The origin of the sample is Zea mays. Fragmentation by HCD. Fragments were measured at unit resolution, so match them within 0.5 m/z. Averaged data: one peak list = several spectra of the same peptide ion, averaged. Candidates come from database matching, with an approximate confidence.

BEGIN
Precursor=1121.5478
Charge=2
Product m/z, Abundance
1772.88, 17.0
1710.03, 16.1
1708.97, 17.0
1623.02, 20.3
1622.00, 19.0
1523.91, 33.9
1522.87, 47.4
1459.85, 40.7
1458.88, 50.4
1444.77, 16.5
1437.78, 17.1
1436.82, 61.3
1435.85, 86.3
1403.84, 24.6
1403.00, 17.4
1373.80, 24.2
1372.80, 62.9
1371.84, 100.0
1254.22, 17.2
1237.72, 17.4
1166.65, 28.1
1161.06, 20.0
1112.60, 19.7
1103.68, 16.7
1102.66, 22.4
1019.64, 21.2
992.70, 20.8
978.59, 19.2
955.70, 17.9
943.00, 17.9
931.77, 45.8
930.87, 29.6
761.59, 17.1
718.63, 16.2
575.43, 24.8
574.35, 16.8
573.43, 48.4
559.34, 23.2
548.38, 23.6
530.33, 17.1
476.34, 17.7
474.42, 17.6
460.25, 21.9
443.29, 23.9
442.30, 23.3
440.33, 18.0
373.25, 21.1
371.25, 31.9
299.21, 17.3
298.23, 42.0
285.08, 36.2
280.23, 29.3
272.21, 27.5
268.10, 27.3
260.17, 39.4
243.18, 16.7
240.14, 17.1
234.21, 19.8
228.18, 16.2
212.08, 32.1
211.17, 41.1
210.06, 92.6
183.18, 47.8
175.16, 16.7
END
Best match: VC(cam)PLSYSPTAFAM(ox)LDVTTPR [confident, 99%]
Mods: carbamidomethylation on C2 and oxidation on M13; Calculated mass: 2241.0810 Da; Residues whose order the peaks leave open: V1-C2, P3-L4, S5-Y6, P8-T9, A12-D15
Annotation: [(175.16, "y1"), (272.21, "y2"), (373.25, "y3"), (474.42, "y4"), (573.43, "y5"), (1019.64, "y9"), (1166.65, "y10"), (1237.72, "y11"), (1435.85, "y13"), (718.63, "y13 2+"), (1522.87, "y14"), (1772.88, "y16"), (260.17, "b2"), (243.18, "b2-NH3"), (442.30, "a4"), (1112.60, "precursor-H2O 2+"), (574.35, "y5 M+1"), (1436.82, "y13 M+1"), (1523.91, "y14 M+1")]